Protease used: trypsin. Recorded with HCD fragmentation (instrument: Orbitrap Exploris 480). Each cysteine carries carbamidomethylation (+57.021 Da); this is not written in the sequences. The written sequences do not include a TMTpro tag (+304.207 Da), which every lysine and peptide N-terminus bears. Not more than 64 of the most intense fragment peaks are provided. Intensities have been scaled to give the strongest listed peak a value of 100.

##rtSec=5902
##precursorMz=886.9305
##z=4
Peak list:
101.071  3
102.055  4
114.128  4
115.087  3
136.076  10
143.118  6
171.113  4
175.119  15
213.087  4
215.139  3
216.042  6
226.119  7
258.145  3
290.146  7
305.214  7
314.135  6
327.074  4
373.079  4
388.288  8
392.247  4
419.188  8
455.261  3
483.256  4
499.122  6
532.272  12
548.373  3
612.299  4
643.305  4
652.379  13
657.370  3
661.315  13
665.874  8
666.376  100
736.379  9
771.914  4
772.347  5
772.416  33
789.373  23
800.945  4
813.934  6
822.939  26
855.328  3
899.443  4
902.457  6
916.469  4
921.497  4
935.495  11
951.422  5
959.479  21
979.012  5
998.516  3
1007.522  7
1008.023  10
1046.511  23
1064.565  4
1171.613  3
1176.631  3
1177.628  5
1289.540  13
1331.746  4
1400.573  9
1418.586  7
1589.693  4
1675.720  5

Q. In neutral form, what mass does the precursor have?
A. (m/z − 1.00728) × 4 = 3543.693 Da.

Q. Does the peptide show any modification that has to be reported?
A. Modified: yes (phosphorylation on Y16).

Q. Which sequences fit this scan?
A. SQSEYKPDTPQSGLEY[Phospho]SGIQELEDR, probability 0.99

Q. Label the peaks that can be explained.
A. 666.376: b6(2+) | 772.416: b8(2+) | 822.939: b9(2+) | 1046.511: y9 | 789.373: y6 | 959.479: y8 | 175.119: y1 | 1289.540: y10 | 661.315: y5 | 532.272: y4 | 935.495: b11(2+) | 1008.023: b13(2+) iso1 | 136.076: imm. Y | 1400.573: y11-H2O | 736.379: b4 | 419.188: y3 | 226.119: int. PQ | 305.214: whole tag | 1007.522: b13(2+) | 290.146: y2 | 1418.586: y11 | 314.135: int. PDT | 216.042: imm. Y(ph) | 902.457: y7 | 813.934: b9-H2O(2+) | 143.118: int. GL-CO | 979.012: b12(2+) | 1675.720: y14 | 772.347: y6-NH3 | 392.247: b1 | 1331.746: b6 | 213.087: int. PD | 373.079: int. EY[Phospho] | 899.443: b5 | 643.305: y5-H2O | 102.055: imm. E | 171.113: int. GL | 483.256: int. PQSGL | 612.299: int. PQSGLE | 258.145: int. SGL | 101.071: imm. Q | 657.370: b6-H2O(2+) | 998.516: b13-H2O(2+)